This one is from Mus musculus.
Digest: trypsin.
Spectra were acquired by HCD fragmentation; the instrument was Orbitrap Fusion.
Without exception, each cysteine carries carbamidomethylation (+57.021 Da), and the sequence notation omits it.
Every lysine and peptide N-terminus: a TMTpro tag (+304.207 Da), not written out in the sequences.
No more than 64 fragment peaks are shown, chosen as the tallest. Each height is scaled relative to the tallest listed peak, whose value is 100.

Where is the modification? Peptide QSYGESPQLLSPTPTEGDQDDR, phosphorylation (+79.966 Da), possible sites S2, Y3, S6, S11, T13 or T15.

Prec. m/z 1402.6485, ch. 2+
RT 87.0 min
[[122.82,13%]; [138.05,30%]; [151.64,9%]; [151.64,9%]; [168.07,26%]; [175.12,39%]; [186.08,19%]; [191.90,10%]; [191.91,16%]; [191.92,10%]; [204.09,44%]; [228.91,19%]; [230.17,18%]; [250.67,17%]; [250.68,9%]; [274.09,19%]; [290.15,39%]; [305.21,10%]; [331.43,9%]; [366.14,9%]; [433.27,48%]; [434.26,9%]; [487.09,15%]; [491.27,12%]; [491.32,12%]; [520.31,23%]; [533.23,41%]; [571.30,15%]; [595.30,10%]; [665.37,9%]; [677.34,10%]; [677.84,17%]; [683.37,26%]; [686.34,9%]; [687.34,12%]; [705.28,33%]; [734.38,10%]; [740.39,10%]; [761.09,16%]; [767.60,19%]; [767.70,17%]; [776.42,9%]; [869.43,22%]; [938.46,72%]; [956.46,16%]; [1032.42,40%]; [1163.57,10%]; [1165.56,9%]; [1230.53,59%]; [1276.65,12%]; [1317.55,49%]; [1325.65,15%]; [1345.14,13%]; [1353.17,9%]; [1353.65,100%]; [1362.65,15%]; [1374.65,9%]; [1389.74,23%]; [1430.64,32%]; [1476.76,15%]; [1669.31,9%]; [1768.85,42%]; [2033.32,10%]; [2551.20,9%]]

QSYGES(ph)PQLLSPTPTEGDQDDR, modified at S6. A fit to b3 at 683.37, b4 at 740.39 and b5 at 869.43 is obtained with S6 and not with Y3. Looking at b2 at 520.31, b3 at 683.37 and b5 at 869.43, the match is with S6, not with S2. S6 fits y12 at 1317.55, y13 at 1430.64 and y16 at 1768.85; the alternative, S11, fails to.

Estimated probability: 90%
Peak labels: {"175.12": "y1", "290.15": "y2", "305.21": "intact tag", "433.27": "b1", "520.31": "b2", "533.23": "y4", "683.37": "b3", "705.28": "y6", "740.39": "b4", "869.43": "b5", "938.46": "b6-H3PO4", "1032.42": "y9", "1163.57": "b8-H3PO4", "1230.53": "y11", "1276.65": "b9-H3PO4", "1317.55": "y12", "1353.65": "precursor-H3PO4++", "1389.74": "b10-H3PO4", "1430.64": "y13", "1476.76": "b11-H3PO4", "1768.85": "y16"}